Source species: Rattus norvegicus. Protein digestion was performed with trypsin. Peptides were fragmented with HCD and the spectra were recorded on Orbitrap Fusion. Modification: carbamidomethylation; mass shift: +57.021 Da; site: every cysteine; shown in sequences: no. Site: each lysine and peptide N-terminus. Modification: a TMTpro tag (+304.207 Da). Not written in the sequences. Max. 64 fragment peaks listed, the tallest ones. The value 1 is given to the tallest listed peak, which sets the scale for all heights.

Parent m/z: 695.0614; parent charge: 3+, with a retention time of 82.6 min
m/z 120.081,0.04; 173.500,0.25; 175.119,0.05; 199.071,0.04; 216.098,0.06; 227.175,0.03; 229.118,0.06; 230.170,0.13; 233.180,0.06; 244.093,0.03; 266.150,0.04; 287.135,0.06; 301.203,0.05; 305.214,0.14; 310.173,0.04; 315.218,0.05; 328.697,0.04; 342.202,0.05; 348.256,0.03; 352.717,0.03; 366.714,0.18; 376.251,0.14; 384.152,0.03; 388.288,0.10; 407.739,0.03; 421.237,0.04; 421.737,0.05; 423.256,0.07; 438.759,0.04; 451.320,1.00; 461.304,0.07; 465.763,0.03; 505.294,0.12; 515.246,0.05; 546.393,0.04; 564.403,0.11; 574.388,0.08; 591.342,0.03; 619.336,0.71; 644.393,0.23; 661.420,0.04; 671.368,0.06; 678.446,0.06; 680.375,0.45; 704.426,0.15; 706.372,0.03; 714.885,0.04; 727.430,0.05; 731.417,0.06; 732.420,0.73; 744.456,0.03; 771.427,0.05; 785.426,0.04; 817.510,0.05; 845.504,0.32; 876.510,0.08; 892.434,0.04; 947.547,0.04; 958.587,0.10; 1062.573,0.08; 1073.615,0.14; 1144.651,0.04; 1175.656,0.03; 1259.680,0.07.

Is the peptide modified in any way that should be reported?
No, nothing to report.

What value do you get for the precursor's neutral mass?
From (m/z − 1.00728) × 3 we get 2082.162 Da.

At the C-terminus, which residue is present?
K, lysine.

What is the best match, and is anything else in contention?
AENLLLDNSMNIK [0.99]

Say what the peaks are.
216.098 [internal EN-CO]; 227.175 [internal LL]; 229.118 [internal LD]; 244.093 [internal EN]; 305.214 [intact tag]; 342.202 [internal LLD]; 348.256 [a(1)]; 376.251 [b(1)]; 451.320 [y(1)]; 505.294 [b(2)]; 546.393 [y(2)-H2O]; 564.403 [y(2)]; 591.342 [a(3)]; 619.336 [b(3)]; 661.420 [y(3)-NH3]; 678.446 [y(3)]; 704.426 [a(4)]; 732.420 [b(4)]; 817.510 [a(5)]; 845.504 [b(5)]; 958.587 [b(6)]; 1073.615 [b(7)]

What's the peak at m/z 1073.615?
The identity of the m/z 1073.615 peak is b(7): the first 7 residues (AENLLLD), charge 1+.